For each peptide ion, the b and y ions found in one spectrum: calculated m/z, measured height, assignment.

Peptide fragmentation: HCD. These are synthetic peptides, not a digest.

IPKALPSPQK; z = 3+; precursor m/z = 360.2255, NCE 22
147.113 (3) (y1)
186.616 (2) (y3^2+)
262.184 (4) (b5^2+)
275.171 (1) (y2)
278.658 (18) (y5^2+)
310.710 (2) (b6^2+)
354.226 (10) (b7^2+)
372.224 (22) (y3)
410.276 (12) (b4)
434.766 (8) (y8^2+)
459.256 (10) (y4)
483.293 (100) (y9^2+)
523.360 (9) (b5)
556.309 (25) (y5)
669.393 (3) (y6)
740.430 (17) (y7)
868.525 (2) (y8)

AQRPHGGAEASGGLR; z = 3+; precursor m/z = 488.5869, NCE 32
175.119 (16) (y1)
200.103 (8) (b2)
245.143 (6) (y5^2+)
280.661 (1) (y6^2+)
288.203 (2) (y2)
295.662 (30) (b5^2+)
324.172 (31) (b6^2+)
345.224 (8) (y3)
352.683 (94) (b7^2+)
356.204 (29) (b3)
388.202 (62) (b8^2+)
402.246 (43) (y4)
452.723 (80) (b9^2+)
488.241 (34) (b10^2+)
489.278 (100) (y5)
506.252 (11) (y11^2+)
531.757 (4) (b11^2+)
554.778 (4) (y12^2+)
560.315 (91) (y6)
588.779 (7) (b13^2+)
590.316 (37) (b5)
632.829 (32) (y13^2+)
647.337 (6) (b6)
689.358 (41) (y7)
696.858 (16) (y14^2+)
704.359 (10) (b7)
760.395 (19) (y8)
775.396 (12) (b8)
817.416 (26) (y9)
874.438 (41) (y10)
904.438 (7) (b9)
975.476 (2) (b10)
1011.497 (1) (y11)
1108.549 (2) (y12)
1176.550 (1) (b13)

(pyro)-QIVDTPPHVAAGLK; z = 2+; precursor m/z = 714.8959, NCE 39
147.113 (60) (y1)
225.123 (14) (b2)
260.197 (14) (y2)
317.218 (22) (y3)
324.192 (54) (b3)
348.214 (41) (y7^2+)
388.255 (30) (y4)
396.740 (57) (y8^2+)
436.219 (9) (b8^2+)
439.219 (22) (b4)
445.266 (69) (y9^2+)
459.293 (77) (y5)
495.790 (3) (y10^2+)
540.266 (19) (b5)
553.304 (2) (y11^2+)
558.361 (54) (y6)
695.420 (59) (y7)
792.473 (85) (y8)
871.431 (9) (b8)
889.525 (100) (y9)
970.499 (4) (b9)
990.573 (10) (y10)
1041.536 (3) (b10)
1105.600 (9) (y11)
1112.573 (2) (b11)
1169.595 (3) (b12)

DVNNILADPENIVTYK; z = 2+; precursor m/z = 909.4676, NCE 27
147.113 (5) (y1)
215.103 (7) (b2)
310.176 (3) (y2)
329.146 (7) (b3)
411.224 (11) (y3)
443.188 (38) (b4)
510.292 (13) (y4)
556.273 (51) (b5)
623.376 (2) (y5)
669.357 (8) (b6)
688.377 (4) (y12^2+)
737.419 (4) (y6)
740.394 (8) (b7)
855.421 (3) (b8)
963.515 (66) (y8)
1078.542 (41) (y9)
1149.579 (61) (y10)
1262.663 (100) (y11)
1308.643 (2) (b12)
1375.747 (9) (y12)
1489.790 (4) (y13)

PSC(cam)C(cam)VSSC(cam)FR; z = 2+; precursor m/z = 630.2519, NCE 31
175.119 (18) (y1)
185.092 (26) (b2)
345.123 (17) (b3)
482.218 (9) (y3)
505.153 (10) (b4)
538.210 (7) (y8^2+)
569.250 (28) (y4)
656.282 (100) (y5)
755.350 (63) (y6)
915.381 (80) (y7)
1075.412 (63) (y8)
1162.444 (74) (y9)